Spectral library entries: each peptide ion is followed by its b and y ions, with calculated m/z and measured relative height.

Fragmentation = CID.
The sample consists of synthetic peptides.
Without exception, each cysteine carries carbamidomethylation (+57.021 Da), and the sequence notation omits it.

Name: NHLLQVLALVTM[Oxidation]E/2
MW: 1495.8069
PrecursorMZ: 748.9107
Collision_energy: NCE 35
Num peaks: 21
295.0958 14 y2
396.1435 55 y3
478.2773 3 b4
495.2119 54 y4
551.3426 10 b10^2
601.8664 15 b11^2
606.3358 5 b5
608.2960 38 y5
675.3841 25 b12^2
679.3331 20 y6
691.8892 28 y12^2
705.4042 50 b6
792.4172 11 y7
818.4883 26 b7
889.5254 35 b8
891.4856 6 y8
1002.6095 67 b9
1019.5442 3 y9
1101.6779 100 b10
1202.7256 17 b11
1382.7712 2 y12

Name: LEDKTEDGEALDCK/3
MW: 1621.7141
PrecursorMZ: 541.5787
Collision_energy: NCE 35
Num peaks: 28
243.1339 15 b2
268.1309 2 y4^2
303.6494 3 y5^2
307.1435 20 y2
358.1609 3 b3
416.1902 8 b7^2
422.1704 15 y3
444.7009 3 b8^2
454.1949 6 y8^2
486.2558 3 b4
509.2222 9 b9^2
518.7162 2 y9^2
535.2545 17 y4
587.3035 4 b5
601.2828 3 b11^2
606.2916 21 y5
633.2875 5 y11^2
658.7963 13 b12^2
690.8010 100 y12^2
716.3461 8 b6
735.3342 3 y6
755.3223 27 y13^2
792.3557 11 y7
831.3730 2 b7
888.3945 3 b8
907.3826 3 y8
1017.4371 2 b9
1088.4742 2 b10

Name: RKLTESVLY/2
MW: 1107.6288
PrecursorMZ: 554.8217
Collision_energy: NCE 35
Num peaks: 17
182.0812 8 y1
285.2033 2 b2
295.1652 35 y2
314.6925 2 b5^2
358.2085 2 b6^2
394.2336 9 y3
398.2874 24 b3
407.7427 22 b7^2
464.2847 100 b8^2
481.2657 6 y4
499.3351 5 b4
610.3083 3 y5
628.3777 16 b5
711.3560 2 y6
715.4097 6 b6
814.4781 73 b7
927.5622 14 b8

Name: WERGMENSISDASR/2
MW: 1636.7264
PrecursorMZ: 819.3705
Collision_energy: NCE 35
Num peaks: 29
262.1510 5 y2
316.1292 6 b2
333.1881 48 y3
425.2067 5 y8^2
448.2150 2 y4
472.2303 11 b3
529.2518 6 b4
535.2471 9 y5
555.2482 3 y10^2
583.7590 5 y11^2
648.3311 12 y6
653.2800 11 b11^2
660.2922 6 b5
661.8095 55 y12^2
726.3308 17 y13^2
732.3146 5 b13^2
735.3632 11 y7
789.3348 34 b6
849.4061 37 y8
903.3777 5 b7
978.4487 11 y9
990.4098 8 b8
1103.4939 14 b9
1109.4891 6 y10
1166.5106 38 y11
1190.5259 8 b10
1305.5529 100 b11
1376.5900 6 b12
1463.6219 8 b13

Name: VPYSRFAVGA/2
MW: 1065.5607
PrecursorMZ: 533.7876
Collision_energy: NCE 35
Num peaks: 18
197.1284 3 b2
246.1448 3 y3
360.1918 1 b3
411.2189 11 b7^2
435.7271 4 y8^2
447.2238 2 b4
460.7531 18 b8^2
464.2504 2 y5
484.2534 100 y9^2
489.2638 8 b9^2
603.3250 3 b5
620.3515 2 y6
707.3835 8 y7
750.3933 1 b6
821.4304 17 b7
870.4468 18 y8
920.4988 10 b8
967.4996 5 y9

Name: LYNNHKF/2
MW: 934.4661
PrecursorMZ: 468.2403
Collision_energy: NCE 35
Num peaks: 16
166.0863 16 y1
273.1452 3 y4^2
277.1547 30 b2
294.1812 22 y2
321.6534 9 b5^2
330.1666 19 y5^2
385.7008 43 b6^2
391.1976 9 b3
411.6983 71 y6^2
431.2401 14 y3
505.2405 3 b4
545.2831 10 y4
642.2994 33 b5
659.3260 100 y5
770.3944 13 b6
822.3893 13 y6

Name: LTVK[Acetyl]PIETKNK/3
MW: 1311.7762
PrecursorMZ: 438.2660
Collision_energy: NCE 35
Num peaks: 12
215.1390 10 b2
245.6528 3 y4^2
366.7162 6 y6^2
415.2425 6 y7^2
484.3130 1 b4
490.2984 1 y4
500.2953 16 y8^2
549.8295 100 y9^2
583.8426 1 b10^2
600.3533 31 y10^2
619.3409 1 y5
829.4778 6 y7

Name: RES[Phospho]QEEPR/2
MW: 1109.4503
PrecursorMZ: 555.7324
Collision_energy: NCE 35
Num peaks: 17
175.1190 9 y1
272.1717 100 y2
286.1510 11 b2
291.1076 2 b4^2
355.6289 15 b5^2
401.2143 10 y3
413.1606 9 y6^2
420.1502 2 b6^2
453.1494 4 b3
468.6766 10 b7^2
477.6819 77 y7^2
530.2569 25 y4
658.3155 14 y5
710.2505 18 b5
825.3138 7 y6
839.2931 83 b6
936.3459 7 b7